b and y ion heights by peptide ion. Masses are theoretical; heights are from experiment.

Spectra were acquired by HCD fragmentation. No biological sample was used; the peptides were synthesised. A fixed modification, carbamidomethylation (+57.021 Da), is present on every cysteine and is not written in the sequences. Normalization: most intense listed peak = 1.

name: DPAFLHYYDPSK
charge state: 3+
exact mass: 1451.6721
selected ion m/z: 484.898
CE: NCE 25
#m/e	Int.	label
1122.489	0.020	b9
1022.494	0.010	y8
1007.462	0.030	b8
909.410	0.040	y7
772.351	0.160	y6
681.336	0.030	b6
669.330	0.130	y11^2
620.803	1.000	y10^2
609.288	0.100	y5
585.285	0.340	y9^2
561.748	0.180	b9^2
544.277	0.030	b5
511.751	0.260	y8^2
504.235	0.260	b8^2
455.209	0.250	y7^2
446.225	0.050	y4
431.193	0.050	b4
422.703	0.020	b7^2
386.679	0.040	y6^2
341.171	0.040	b6^2
331.198	0.910	y3
284.124	0.210	b3
234.145	0.050	y2
213.087	0.250	b2
147.113	0.090	y1

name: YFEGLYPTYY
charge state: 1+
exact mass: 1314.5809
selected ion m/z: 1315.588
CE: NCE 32
#m/e	Int.	label
971.451	0.020	b8
773.350	0.080	b6
706.308	0.330	y5
610.287	0.190	b5
543.245	1.000	y4
497.203	0.250	b4
446.192	0.110	y3
440.182	0.090	b3
345.145	0.680	y2
311.139	0.250	b2
182.081	0.070	y1

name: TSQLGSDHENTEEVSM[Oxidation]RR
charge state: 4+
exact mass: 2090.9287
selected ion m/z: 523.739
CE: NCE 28
#m/e	Int.	label
888.402	0.101	y15^2
831.860	0.279	y14^2
803.350	0.038	y13^2
759.834	0.025	y12^2
702.320	0.101	y11^2
664.301	0.329	y17^3
635.290	0.215	y16^3
633.791	0.114	y10^2
592.604	0.987	y15^3
569.269	0.063	y9^2
554.909	1.000	y14^3
535.902	0.089	y13^3
512.248	0.025	y8^2
506.892	0.051	y12^3
468.549	0.089	y11^3
430.230	0.038	b4
397.203	0.038	y6^2
332.682	0.038	y5^2
317.146	0.076	b3
189.087	0.240	b2

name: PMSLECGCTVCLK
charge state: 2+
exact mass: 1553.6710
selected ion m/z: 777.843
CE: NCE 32
#m/e	Int.	label
1457.625	0.240	y12
1326.585	1.000	y11
1239.553	0.270	y10
1126.469	0.530	y9
997.426	0.660	y8
837.396	0.470	y7
780.374	0.080	y6
620.344	0.120	y5
558.259	0.130	b5
519.296	0.230	y4
429.217	0.090	b4
420.228	0.760	y3
316.133	0.660	b3
260.197	0.240	y2
229.101	0.660	b2
147.113	0.430	y1